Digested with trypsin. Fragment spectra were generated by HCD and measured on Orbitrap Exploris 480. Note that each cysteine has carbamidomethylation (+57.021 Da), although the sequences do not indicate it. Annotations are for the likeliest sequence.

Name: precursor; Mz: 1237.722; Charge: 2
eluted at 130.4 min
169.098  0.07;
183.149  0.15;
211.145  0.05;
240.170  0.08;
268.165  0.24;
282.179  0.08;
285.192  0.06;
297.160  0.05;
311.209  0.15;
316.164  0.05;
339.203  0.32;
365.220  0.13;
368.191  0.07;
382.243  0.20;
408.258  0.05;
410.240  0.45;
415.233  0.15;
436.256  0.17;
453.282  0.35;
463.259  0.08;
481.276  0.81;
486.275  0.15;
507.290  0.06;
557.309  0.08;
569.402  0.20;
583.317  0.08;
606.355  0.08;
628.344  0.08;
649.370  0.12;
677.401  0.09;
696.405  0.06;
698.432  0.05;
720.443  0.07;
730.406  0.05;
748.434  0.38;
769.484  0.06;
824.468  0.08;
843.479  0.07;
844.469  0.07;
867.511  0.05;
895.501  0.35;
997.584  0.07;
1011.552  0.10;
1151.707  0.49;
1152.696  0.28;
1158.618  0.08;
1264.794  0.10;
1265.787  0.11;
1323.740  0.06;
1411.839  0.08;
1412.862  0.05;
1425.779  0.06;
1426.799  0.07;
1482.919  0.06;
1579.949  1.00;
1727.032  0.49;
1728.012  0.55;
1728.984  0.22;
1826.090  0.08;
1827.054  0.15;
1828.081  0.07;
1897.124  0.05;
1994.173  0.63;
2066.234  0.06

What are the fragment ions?
169.10: int. AP; 183.15: int. PI-CO; 211.15: int. PI; 268.17: int. GPI; 282.18: int. PIA; 297.16: b4; 316.16: int. FPA; 339.20: int. AGPI; 382.24: a5; 410.24: b5; 415.23: int. PAVF; 453.28: a6; 463.26: b6-H2O; 481.28: b6; 569.40: y5; 649.37: b8; 698.43: y6; 720.44: a9; 748.43: b9; 769.48: y7; 867.51: a10; 895.50: b10; 997.58: y19++; 1151.71: y11; 1264.79: y12; 1265.79: y12 M+1; 1323.74: b14; 1411.84: y13; 1482.92: y14; 1579.95: y15; 1727.03: y16; 1826.09: y17; 1897.12: y18; 1994.17: y19

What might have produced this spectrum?
AAGPIAPAVFPAFLPATLAEPVLIK
Confidence in the match: 0.99

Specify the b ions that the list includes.
b4, b5, b6, b8, b9, b10 and b14.

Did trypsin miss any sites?
Missed sites: 0.